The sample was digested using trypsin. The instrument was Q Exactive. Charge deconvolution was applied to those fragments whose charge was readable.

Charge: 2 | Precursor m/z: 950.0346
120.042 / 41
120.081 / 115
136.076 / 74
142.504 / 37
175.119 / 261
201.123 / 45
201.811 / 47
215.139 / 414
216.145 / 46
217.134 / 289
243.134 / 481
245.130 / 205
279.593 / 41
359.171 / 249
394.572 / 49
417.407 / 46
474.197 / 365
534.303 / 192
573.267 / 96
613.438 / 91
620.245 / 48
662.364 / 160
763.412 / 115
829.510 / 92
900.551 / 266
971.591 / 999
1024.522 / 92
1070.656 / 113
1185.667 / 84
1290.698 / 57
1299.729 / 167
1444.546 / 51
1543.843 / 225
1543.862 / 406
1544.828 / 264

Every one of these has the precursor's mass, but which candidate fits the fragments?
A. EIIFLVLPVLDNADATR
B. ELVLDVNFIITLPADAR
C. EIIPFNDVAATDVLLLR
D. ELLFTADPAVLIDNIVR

Answer: C
Counting the matched b and y ions gives 3 for A, 2 for B, 10 for C and 3 for D.

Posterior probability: 0.99
Peak assignments:
ion	m/z
Imm-F	120.081
y1	175.119
a2	215.139
int(PF-28)	217.134
b2	243.134
int(PF)	245.130
int(PFN)	359.171
int(PFND)	474.197
int(PFNDV)	573.267
y5	613.438
y14-18^2	763.412
y7	829.510
y8	900.551
y9	971.591
y10	1070.656
y11	1185.667
y12	1299.729
y14	1543.843